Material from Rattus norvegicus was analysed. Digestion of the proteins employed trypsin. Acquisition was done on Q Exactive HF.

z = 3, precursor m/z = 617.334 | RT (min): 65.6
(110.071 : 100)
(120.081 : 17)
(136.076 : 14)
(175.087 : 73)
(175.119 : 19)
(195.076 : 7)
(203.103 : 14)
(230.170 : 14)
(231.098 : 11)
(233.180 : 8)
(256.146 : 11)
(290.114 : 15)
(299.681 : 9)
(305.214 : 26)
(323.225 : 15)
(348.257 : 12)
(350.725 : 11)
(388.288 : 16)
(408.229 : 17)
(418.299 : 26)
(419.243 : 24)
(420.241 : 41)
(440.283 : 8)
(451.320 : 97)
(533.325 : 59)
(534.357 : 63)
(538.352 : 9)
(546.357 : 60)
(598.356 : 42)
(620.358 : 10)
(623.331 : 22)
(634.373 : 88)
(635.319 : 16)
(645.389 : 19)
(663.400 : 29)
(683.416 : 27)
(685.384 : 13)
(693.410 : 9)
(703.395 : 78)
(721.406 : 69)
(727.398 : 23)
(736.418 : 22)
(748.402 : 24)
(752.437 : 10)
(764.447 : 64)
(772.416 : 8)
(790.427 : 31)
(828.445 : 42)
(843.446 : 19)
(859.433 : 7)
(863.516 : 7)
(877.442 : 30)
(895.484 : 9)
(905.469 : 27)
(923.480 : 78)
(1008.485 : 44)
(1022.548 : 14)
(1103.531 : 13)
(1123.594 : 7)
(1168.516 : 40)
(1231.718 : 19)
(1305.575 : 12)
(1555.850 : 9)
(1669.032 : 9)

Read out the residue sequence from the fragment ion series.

With m/z 617.334 and charge 3+, the precursor has a neutral mass of 1848.980 Da.

The y series goes from the C-terminus, and its starting value is water plus a proton (19.018):
y1 451.320: +432.302 = K(+304.21)
y2 598.356: +147.036 = M(+15.99)
y3 727.398: +129.042 = E
y4 828.445: +101.047 = T
Final y -> MH+: 1021.54 = a gap (residues unknown)

b ions, from the N-terminus, starting at a proton (1.007):
b1 420.241: +419.234 = D with the terminal +304.21
b2 533.325: +113.084 = L/I
b3 634.373: +101.048 = T
b4 721.406: +87.033 = S
b ion 923.480: +202.074 = a gap, perhaps A + M, or D + S
b ion 1022.548: +99.068 = V
b ion 1123.594: +101.046 = T
Step from the last b ion to MH+ less water: 708.38 = a gap (residues unknown)

Combined: (tmtpro)-DLTS[gap 202.074]VTEM(ox)K(tmtpro). These steps give only the mass of each gap. Read L as L or I.

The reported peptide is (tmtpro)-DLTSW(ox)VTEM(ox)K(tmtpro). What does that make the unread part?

202.074: W(ox), 202.074 by calculation
Peptide mass: 1848.979 Da (calculated).

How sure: highly likely, 90%
Fragment ions: y2²⁺ (299.681), tag ion (305.214), b1 (420.241), y1 (451.320), b2 (533.325), y2-CH4SO (534.357), y2 (598.356), b3 (634.373), y3-CH4SO (663.400), a4 (693.410), b4-H2O (703.395), b4 (721.406), y3 (727.398), y4-CH4SO (764.447), y4 (828.445), y5-CH4SO (863.516), a5 (895.484), b5-H2O (905.469), b5 (923.480), b6 (1022.548), b7 (1123.594)